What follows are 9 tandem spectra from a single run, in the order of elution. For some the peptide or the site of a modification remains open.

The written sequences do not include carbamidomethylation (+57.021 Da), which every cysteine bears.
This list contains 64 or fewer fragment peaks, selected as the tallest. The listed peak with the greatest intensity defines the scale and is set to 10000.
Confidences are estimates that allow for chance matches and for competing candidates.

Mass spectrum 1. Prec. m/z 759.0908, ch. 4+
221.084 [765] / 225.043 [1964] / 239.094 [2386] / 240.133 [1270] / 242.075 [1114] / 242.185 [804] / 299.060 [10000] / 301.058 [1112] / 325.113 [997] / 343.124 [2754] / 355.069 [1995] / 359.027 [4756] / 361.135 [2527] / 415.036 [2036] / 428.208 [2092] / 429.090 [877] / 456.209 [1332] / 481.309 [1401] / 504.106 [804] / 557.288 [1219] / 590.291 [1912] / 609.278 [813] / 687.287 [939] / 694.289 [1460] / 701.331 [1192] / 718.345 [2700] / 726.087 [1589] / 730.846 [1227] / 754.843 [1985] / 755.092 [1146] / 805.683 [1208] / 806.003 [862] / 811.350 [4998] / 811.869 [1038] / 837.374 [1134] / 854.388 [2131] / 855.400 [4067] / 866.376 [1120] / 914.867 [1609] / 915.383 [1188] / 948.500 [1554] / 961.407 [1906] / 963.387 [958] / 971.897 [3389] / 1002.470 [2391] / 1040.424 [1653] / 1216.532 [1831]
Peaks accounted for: internal-PAA (240.133), b3-18 (242.075), internal-IK (242.185), b4-18 (343.124), b4 (361.135), y7^2 (428.208), b5-18 (456.209), y5 (590.291), y6-17 (701.331), y6 (718.345), precursor-17^4 (754.843), precursor-17^4+i (755.092), y21^3 (811.350), y7 (855.400), b17^2 (866.376), y15^2 (914.867), y16-17^2 (963.387), y16^2 (971.897), y8 (1002.470), y17^2 (1040.424), y21^2 (1216.532)
Best hit: DSGTIKPAAIHNGEGTCHYFHQTENAR and a sodium ion in place of a proton (+21.982 Da), position not fixed by the fragments
Chance of being right: 40%
Lower-ranked matches: something else, probability 60%

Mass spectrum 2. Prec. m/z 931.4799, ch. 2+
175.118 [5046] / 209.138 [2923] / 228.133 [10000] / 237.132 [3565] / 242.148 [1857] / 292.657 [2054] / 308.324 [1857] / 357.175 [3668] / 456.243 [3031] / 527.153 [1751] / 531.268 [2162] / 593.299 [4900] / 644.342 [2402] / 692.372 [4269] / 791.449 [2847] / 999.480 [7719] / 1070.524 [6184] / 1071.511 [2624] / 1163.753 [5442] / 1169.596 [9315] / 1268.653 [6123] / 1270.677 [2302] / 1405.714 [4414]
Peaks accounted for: y1 (175.118), internal-VH-28 (209.138), b2 (228.133), internal-VH (237.132), b3 (357.175), b4 (456.243), y4 (531.268), b5 (593.299), y5 (644.342), b6 (692.372), b7 (791.449), y8 (999.480), y9 (1070.524), y10 (1169.596), y11 (1268.653), y12 (1405.714)
Best hit: NLEVHVVAPEEIPMQR at M+1
Chance of being right: 99%

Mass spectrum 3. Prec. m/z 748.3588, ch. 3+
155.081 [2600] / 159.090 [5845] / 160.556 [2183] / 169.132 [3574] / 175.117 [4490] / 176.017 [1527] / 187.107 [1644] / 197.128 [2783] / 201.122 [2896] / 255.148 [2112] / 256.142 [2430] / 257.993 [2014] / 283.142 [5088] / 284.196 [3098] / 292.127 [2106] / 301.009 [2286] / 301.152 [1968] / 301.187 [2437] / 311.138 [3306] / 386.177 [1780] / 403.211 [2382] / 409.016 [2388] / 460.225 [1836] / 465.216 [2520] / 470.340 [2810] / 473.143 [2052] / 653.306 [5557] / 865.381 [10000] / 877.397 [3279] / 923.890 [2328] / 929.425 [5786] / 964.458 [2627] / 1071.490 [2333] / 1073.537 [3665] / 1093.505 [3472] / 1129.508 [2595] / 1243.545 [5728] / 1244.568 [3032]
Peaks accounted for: imm. W (159.090), y1 (175.117), b3 (284.196), y3 (403.211), y7^2 (465.216), y7 (929.425), y9 (1071.490), y11 (1243.545)
Best hit: LGLAWQTVMN(deam)GAAPYHEPMR
Chance of being right: 60%
Lower-ranked matches: something else, probability 40%

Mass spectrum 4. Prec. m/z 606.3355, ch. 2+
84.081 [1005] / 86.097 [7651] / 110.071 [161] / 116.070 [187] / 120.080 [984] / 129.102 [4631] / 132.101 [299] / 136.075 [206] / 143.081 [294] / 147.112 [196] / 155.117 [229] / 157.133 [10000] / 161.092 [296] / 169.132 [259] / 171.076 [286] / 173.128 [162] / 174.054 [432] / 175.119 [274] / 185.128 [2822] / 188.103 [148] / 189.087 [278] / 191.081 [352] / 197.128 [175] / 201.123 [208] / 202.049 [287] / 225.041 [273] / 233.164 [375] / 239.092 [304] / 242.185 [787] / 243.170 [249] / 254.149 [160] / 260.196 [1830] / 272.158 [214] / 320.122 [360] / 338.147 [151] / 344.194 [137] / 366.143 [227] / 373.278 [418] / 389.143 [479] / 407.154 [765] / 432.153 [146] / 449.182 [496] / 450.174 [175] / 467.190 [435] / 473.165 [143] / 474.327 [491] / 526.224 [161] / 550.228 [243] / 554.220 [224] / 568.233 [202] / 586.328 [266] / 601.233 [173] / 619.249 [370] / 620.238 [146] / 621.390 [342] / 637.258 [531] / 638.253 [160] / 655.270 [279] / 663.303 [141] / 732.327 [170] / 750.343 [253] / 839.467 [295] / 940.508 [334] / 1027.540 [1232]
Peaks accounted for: imm. K-17 (84.081), imm. L/I (86.097), imm. F (120.080), y1 (132.101), a2 (157.133), internal-ST-28 (161.092), internal-ST-18 (171.076), internal-LS-28 (173.128), b2 (185.128), internal-ST (189.087), internal-LS (201.123), y2-18 (242.185), y2-17 (243.170), b3-18 (254.149), y2 (260.196), b3 (272.158), internal-TW(diox) (320.122), internal-W(diox)F-28 (338.147), internal-W(diox)F (366.143), y3 (373.278), internal-STW(diox)-18 (389.143), internal-STW(diox) (407.154), internal-TW(diox)F-18 (449.182), internal-TW(diox)F (467.190), y4 (474.327), internal-STW(diox)F (554.220), internal-TW(diox)FT (568.233), y5 (621.390), y6 (839.467), y7 (940.508), y8 (1027.540)
Best hit: ALSTW(diox)FTLKL
Chance of being right: 90%

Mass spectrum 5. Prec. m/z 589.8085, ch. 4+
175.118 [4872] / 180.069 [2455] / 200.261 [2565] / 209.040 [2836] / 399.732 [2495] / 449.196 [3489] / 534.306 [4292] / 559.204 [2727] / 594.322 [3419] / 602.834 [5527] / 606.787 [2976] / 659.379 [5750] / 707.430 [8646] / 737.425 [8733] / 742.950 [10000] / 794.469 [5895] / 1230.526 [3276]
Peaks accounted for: y1 (175.118), y9^2 (534.306), y10-17^2 (594.322), y10^2 (602.834), y11^2 (659.379), y13^2 (737.425)
Best hit: M(ox)NCYALLGVIHSLWRPVPGR at M+1
Chance of being right: 90%

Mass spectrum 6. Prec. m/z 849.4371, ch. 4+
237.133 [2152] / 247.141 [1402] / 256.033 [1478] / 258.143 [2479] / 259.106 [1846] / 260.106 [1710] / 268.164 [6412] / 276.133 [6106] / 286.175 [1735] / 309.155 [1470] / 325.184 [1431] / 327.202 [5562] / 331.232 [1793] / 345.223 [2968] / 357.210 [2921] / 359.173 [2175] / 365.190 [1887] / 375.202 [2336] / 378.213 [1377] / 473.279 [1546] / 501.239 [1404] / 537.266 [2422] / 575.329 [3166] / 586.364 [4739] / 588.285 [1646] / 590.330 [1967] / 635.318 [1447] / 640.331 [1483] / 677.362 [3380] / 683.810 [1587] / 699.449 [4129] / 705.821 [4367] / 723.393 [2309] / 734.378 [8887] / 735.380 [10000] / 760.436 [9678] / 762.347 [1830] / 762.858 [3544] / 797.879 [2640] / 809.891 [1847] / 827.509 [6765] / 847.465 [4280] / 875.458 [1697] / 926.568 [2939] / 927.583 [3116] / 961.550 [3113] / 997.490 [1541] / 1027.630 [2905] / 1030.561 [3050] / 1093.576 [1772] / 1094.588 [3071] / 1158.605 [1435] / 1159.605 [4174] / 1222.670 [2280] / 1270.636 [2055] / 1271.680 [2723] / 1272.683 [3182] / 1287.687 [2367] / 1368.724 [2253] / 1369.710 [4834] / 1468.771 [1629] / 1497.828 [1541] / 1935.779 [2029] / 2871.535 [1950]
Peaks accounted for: internal-SVA (258.143), b3-18 (268.164), b3 (286.175), y3 (331.232), b4 (357.210), y5 (590.330), y7 (760.436), y10 (1030.561), y11 (1159.605), y12-17 (1270.636)
Best hit: VSVAIASEYLHTGADHLDLIQEGNVGLMQAIK at M+2
Chance of being right: 75%
Lower-ranked matches: VSVAIASEYLHTGADHLDLIQ(deam)EGNVGLMQAIK at M+1, probability 15%

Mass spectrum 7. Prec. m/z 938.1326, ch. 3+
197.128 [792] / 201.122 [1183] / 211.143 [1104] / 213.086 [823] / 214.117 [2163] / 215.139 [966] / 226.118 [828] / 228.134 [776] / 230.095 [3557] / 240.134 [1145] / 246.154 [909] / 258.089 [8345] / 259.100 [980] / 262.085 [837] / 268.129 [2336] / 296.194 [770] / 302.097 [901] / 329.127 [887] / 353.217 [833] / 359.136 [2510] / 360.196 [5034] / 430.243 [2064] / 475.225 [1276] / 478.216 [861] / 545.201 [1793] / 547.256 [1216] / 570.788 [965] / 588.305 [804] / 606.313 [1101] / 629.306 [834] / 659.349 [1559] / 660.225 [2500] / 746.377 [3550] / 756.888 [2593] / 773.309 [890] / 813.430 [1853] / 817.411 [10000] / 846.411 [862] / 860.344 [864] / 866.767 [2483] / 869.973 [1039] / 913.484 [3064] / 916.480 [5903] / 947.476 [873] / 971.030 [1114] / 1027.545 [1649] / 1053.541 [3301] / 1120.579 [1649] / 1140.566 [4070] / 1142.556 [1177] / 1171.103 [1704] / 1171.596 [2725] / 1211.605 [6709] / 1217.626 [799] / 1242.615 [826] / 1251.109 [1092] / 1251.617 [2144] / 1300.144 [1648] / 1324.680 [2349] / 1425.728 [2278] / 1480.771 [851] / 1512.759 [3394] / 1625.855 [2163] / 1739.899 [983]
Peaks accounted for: internal-TI-18 (197.128), internal-LS (201.122), b3 (214.117), internal-TI (215.139), internal-PC-28 (230.095), internal-AAP (240.134), y2 (246.154), internal-PC (258.089), internal-CT (262.085), internal-GED (302.097), internal-APC (329.127), internal-PCT (359.136), y3 (360.196), y4 (475.225), internal-PCTGE (545.201), y11^2 (570.788), y5 (588.305), y12^2 (606.313), y6 (659.349), internal-PCTGED (660.225), y7 (746.377), y15^2 (756.888), y16^2 (813.430), y8 (817.411), y25^3 (866.767), y17^2 (869.973), y18^2 (913.484), y9 (916.480), y20^2 (1027.545), y10 (1053.541), y22^2 (1120.579), y11 (1140.566), y23^2 (1171.103), y23^2+i (1171.596), y12 (1211.605), y24-17^2 (1242.615), y24^2 (1251.109), y24^2+i (1251.617), y13 (1324.680), y14 (1425.728), y15 (1512.759), y16 (1625.855)
Best hit: AAAPCTGEDLSILSTIASHVASAIDNAR at M+1
Chance of being right: 99%

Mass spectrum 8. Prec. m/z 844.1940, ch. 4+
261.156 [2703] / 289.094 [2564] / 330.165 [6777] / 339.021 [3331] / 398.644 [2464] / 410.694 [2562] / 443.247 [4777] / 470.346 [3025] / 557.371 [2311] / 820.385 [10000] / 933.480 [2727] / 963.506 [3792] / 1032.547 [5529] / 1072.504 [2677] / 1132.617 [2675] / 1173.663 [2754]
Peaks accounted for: internal-CQ (289.094), b3 (330.165), y8^2 (410.694), b4 (443.247), y8 (820.385), y9 (933.480), y19^2 (963.506), y10 (1032.547)
Best hit: TLDLLVCQELFLTETAALAHVVLPAASSMEK at M+3
Chance of being right: 60%
Lower-ranked matches: something else, probability 40%

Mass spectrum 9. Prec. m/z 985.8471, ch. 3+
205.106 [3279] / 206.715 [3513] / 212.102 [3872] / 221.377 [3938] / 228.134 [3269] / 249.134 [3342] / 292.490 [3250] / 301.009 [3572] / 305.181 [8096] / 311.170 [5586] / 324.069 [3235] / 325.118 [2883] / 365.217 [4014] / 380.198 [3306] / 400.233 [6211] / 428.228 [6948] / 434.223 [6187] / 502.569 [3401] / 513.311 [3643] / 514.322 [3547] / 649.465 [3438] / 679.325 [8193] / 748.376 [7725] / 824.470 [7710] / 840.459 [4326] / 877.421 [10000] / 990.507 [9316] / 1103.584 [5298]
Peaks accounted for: internal-PGG (212.102), y3 (305.181), internal-VPGG (311.170), a4 (400.233), b4 (428.228), y4 (434.223), y7 (748.376), b8 (824.470), y8 (877.421), y9 (990.507), y10 (1103.584)
Best hit: LAGWISPVPGGVGPMTIAM(ox)LLENTVESAK at M+1
Chance of being right: 55%
Lower-ranked matches: LAGWISPVPGGVGPM(ox)TIAMLLENTVESAK at M+1, probability 35%; something else, probability 10%

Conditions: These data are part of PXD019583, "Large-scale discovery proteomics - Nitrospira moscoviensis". Organism: Nitrospira moscoviensis. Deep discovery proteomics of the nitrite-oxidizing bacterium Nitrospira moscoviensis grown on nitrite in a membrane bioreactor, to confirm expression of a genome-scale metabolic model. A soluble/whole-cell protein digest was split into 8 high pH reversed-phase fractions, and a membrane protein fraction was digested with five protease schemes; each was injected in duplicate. The proteins were cleaved with trypsin. The measurements were made on Q Exactive.